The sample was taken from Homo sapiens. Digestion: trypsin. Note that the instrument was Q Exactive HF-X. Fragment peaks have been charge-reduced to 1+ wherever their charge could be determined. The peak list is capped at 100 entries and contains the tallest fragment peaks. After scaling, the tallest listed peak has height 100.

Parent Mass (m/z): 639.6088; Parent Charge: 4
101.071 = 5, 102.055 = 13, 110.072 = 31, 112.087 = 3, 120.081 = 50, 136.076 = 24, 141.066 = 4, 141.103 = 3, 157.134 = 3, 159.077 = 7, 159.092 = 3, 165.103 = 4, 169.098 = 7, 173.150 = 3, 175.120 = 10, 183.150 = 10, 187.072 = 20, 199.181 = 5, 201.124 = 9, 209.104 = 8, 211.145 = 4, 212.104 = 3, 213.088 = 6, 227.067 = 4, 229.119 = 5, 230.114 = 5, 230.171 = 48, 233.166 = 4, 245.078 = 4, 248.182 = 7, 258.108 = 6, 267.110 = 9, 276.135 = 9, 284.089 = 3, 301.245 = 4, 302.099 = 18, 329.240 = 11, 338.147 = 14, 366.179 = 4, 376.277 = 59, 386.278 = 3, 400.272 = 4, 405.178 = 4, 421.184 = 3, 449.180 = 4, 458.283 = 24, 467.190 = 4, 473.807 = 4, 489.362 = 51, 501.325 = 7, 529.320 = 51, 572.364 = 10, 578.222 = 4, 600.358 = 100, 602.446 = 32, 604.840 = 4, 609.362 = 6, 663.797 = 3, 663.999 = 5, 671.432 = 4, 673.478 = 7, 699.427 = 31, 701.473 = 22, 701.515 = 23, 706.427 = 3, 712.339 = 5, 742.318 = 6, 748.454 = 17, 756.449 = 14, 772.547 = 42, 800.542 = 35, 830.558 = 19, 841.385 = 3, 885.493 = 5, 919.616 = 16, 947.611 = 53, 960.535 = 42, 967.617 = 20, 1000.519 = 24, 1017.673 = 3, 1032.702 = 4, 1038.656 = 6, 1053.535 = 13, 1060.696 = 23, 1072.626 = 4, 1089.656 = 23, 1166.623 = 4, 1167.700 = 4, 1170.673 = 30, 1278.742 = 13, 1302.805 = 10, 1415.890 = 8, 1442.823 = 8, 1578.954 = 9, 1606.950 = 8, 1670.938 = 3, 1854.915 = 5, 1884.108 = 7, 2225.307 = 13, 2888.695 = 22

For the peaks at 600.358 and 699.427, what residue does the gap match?
gap=99.069; residue=valine (V); residue mass=99.068

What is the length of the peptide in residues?
Peptide length = 19 residues.

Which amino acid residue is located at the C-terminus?
K (lysine).

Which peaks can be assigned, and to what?
m/z 376.28: y1 +K[TMT6plex]
m/z 489.36: y2 +L
m/z 602.45: y3 +I
m/z 701.52: y4 +V
m/z 830.56: y5 +E
m/z 967.62: y6 +H
m/z 1038.66: y7 +A
m/z 1167.70: y8 +E
m/z 1442.82: y10 +FQ
m/z 1670.94: y12 +DL
m/z 329.24: b1 +[TMT6plex]-V
m/z 458.28: b2 +E
m/z 529.32: b3 +A
m/z 600.36: b4 +A
m/z 699.43: b5 +V
m/z 756.45: b6 +G
m/z 885.49: b7 +E
m/z 1000.52: b8 +D
m/z 1854.92: b15
m/z 1278.74: y9-NH3
m/z 301.25: a1
m/z 501.33: a3
m/z 572.36: a4
m/z 671.43: a5
m/z 159.08: GE-CO internal
m/z 187.07: GE internal
m/z 201.12: DL-CO internal
m/z 209.10: AH internal
m/z 227.07: ED-H2O internal
m/z 229.12: DL internal
m/z 230.11: QE-CO internal
m/z 245.08: ED internal
m/z 258.11: QE internal
m/z 267.11: HE internal
m/z 276.14: FQ internal
m/z 284.09: GED-H2O internal
m/z 302.10: GED internal
m/z 338.15: EAH internal
m/z 366.18: HEV internal
m/z 405.18: FQE internal
m/z 467.19: EAHE internal
m/z 101.07: imm Q
m/z 102.06: imm E
m/z 110.07: imm H
m/z 120.08: imm F
m/z 230.17: intact tag

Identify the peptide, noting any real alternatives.
[TMT6plex]-VEAAVGEDLFQEAHEVILK[TMT6plex] (0.99)